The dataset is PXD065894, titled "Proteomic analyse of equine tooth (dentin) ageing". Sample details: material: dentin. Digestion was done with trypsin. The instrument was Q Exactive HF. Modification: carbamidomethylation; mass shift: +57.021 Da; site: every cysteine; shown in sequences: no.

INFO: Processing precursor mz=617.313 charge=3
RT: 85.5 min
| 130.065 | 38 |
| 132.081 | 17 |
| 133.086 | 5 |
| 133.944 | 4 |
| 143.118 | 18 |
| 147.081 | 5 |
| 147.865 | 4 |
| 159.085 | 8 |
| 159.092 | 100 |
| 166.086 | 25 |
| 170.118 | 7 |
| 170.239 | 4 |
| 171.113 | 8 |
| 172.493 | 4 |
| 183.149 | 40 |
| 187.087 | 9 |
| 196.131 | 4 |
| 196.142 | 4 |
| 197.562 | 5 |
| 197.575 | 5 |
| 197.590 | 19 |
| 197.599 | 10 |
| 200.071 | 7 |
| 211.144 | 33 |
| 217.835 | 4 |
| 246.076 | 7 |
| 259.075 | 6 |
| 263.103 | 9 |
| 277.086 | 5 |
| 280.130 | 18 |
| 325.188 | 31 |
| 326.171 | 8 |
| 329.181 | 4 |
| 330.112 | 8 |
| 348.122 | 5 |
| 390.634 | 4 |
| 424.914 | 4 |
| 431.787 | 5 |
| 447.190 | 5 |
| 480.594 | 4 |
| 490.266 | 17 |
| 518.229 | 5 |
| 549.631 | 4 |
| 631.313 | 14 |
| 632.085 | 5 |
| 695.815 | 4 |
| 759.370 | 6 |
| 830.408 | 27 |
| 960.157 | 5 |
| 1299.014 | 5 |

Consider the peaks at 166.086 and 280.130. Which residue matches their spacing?
Between the peaks lies a gap of 114.044, matching asparagine (N), for which the residue mass is 114.043.

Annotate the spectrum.
- y1 +F, 166.09
- y2 +N, 280.13
- y4 +PL, 490.27
- b2 +AV, 171.11
- b4 +EM(+15.99), 447.19
- b5 +A, 518.23
- b6 +L, 631.31
- b7 +Q, 759.37
- b8 +A, 830.41
- y2-NH3, 263.10
- a2, 143.12
- internal PL-CO, 183.15
- internal PL, 211.14
- internal EM(+15.99)-H2O, 259.08
- internal EM(+15.99), 277.09
- internal PLN, 325.19
- internal EM(+15.99)A-H2O, 330.11
- internal EM(+15.99)A, 348.12
- imm W, 159.09

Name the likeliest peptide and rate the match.
AVEM(+15.99)ALQAWSSAVPLNF (confidence 0.99)

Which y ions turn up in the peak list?
y1, y2 and y4.

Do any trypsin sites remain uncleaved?
No missed sites.

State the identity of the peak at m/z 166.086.
What appears at m/z 166.086 is y1, namely the last residue (F), charge 1+.